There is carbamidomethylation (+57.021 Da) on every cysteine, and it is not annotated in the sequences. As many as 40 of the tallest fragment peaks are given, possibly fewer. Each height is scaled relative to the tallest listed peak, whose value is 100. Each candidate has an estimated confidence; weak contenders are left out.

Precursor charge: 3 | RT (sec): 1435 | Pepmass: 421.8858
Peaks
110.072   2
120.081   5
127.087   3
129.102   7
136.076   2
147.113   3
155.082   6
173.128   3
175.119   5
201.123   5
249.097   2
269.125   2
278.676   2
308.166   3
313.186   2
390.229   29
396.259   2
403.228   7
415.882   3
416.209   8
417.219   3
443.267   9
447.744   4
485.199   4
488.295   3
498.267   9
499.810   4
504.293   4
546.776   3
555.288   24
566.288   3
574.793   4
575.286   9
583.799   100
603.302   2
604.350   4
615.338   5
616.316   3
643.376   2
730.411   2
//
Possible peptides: {"PGNTDFSTRIR": 0.99}
Mods: none
Share of listed intensity explained: 72%
Bonds covered: 6 of 10
Measured neutral mass: 1262.636 Da
Order not shown by the fragments: F6-I10
Matched peaks: [(120.081, "imm(F)"), (127.087, "a(2)"), (155.082, "b(2)"), (175.119, "y(1)"), (269.125, "b(3)"), (390.229, "y(6)++"), (415.882, "parent-H2O+++"), (416.209, "parent-NH3+++"), (447.744, "y(7)++"), (485.199, "b(5)"), (498.267, "y(8)++"), (546.776, "y(9)-NH3++"), (555.288, "y(9)++"), (574.793, "y(10)-H2O++"), (575.286, "y(10)-NH3++"), (583.799, "y(10)++")]

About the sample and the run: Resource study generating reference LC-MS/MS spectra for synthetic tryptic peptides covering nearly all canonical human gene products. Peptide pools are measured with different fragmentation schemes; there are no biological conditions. Sample conditions: run type: standard. The spectra were recorded with HCD fragmentation. Sample: chemically synthesised peptides.